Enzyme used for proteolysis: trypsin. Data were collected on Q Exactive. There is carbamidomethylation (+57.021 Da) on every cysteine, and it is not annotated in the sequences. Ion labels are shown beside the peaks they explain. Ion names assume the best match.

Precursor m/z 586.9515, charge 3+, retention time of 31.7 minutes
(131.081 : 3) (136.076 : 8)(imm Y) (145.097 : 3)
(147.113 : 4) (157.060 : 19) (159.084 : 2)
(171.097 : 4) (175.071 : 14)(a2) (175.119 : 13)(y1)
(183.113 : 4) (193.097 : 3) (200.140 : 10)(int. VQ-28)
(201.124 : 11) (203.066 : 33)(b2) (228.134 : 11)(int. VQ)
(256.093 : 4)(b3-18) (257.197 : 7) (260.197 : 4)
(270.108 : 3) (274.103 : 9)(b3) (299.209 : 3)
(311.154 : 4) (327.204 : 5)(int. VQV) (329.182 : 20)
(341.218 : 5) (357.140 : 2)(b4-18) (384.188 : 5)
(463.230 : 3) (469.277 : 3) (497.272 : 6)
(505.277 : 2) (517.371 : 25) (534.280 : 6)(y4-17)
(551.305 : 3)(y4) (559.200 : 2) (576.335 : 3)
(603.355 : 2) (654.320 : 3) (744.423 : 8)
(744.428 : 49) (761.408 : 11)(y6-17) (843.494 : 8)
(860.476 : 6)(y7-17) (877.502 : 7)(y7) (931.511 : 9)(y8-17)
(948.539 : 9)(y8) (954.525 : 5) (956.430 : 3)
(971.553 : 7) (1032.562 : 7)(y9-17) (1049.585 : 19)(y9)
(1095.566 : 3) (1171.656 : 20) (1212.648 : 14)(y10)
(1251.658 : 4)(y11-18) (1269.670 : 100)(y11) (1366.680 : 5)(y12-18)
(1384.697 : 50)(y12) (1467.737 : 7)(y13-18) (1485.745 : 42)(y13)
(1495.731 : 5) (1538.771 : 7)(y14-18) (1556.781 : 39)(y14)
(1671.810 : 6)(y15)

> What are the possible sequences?
SDATDGYTAVQVGYRR - 99%
Probably mixed in: TVQVPATNITK (2+, m/z 586.34): y1 147.113, b2 201.124, b3 329.182, y5 576.335, y7 744.423, y8 843.494, y9 971.553